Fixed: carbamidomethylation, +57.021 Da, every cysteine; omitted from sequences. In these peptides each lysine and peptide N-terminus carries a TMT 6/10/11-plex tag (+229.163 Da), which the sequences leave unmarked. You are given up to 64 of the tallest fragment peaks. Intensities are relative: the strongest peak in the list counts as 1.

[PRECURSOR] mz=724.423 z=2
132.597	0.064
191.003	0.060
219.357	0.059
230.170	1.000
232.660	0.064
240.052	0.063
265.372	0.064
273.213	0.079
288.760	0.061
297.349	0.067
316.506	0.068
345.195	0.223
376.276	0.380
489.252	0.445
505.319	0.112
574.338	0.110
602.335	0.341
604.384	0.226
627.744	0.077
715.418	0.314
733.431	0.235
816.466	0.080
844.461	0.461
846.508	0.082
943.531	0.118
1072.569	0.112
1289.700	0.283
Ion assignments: 376.276 -> y1+ +K; 505.319 -> y2+ +E; 604.384 -> y3+ +V; 733.431 -> y4+ +E; 846.508 -> y5+ +L; 345.195 -> b1+ +D; 489.252 -> b3+ +GS; 602.335 -> b4+ +L; 715.418 -> b5+ +L; 844.461 -> b6+ +E; 943.531 -> b7+ +V; 1072.569 -> b8+ +E; 574.338 -> a4+; 816.466 -> a6+; 230.170 -> intact tag
Likeliest peptide: DGSLLEVEK
Chance of being right: 99%
Mods: only the fixed ones
Calculated monoisotopic mass: 1446.8336 Da
Bonds covered: 7 of 8
Protein: TANK-binding kinase 1-binding protein 1 (TBKBP1, A7MCY6)
Taxon: Homo sapiens
Residues whose order the peaks leave open: G2-S3

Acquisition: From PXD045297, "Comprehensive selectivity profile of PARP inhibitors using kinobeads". Derived from Homo sapiens. Sample conditions: material: lysate mix of HEK293, K-562, HepG2 cells and placenta; method: kinobeads pull-down, TMT labelled. enzyme=trypsin.